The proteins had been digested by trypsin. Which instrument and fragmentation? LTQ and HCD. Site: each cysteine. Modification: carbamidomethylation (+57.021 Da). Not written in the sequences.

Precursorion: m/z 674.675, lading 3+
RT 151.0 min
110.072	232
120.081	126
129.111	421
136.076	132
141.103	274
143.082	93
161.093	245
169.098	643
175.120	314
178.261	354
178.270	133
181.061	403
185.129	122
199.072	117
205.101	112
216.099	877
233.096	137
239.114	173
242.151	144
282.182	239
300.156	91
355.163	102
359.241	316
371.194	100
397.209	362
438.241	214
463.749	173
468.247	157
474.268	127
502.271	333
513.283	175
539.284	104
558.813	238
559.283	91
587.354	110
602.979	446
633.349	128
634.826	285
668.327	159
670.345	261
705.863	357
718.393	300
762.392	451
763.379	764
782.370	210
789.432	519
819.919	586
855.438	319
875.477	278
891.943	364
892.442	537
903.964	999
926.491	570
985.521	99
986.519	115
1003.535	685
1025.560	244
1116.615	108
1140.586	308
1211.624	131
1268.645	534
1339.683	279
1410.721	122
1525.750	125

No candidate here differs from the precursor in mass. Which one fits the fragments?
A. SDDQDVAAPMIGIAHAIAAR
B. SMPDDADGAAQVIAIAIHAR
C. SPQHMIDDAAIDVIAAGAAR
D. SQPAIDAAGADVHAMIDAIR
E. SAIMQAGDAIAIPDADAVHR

Answer D: SQPAIDAAGADVHAMIDAIR. Matched b and y fragment ions: 1 for A, 1 for B, 2 for C, 24 for D and 1 for E.

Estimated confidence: very high, 99%
Matched peaks: 175.120 -> y1; 359.241 -> y3; 474.268 -> y4; 587.354 -> y5; 718.393 -> y6; 789.432 -> y7; 926.491 -> y8; 463.749 -> y8²⁺; 1025.560 -> y9; 513.283 -> y9²⁺; 1140.586 -> y10; 1211.624 -> y11; 1268.645 -> y12; 634.826 -> y12²⁺; 1339.683 -> y13; 670.345 -> y13²⁺; 1410.721 -> y14; 705.863 -> y14²⁺; 1525.750 -> y15; 763.379 -> y15²⁺; 819.919 -> y16²⁺; 855.438 -> y17²⁺; 903.964 -> y18²⁺; 602.979 -> y18³⁺; 216.099 -> b2; 199.072 -> b2-NH3; 141.103 -> int PA-CO; 143.082 -> int AA; 169.098 -> int PA; 185.129 -> int AI; 282.182 -> int PAI; 300.156 -> int AID; 371.194 -> int AIDA; 397.209 -> int PAID; 468.247 -> int PAIDA; 539.284 -> int PAIDAA; 110.072 -> imm(H)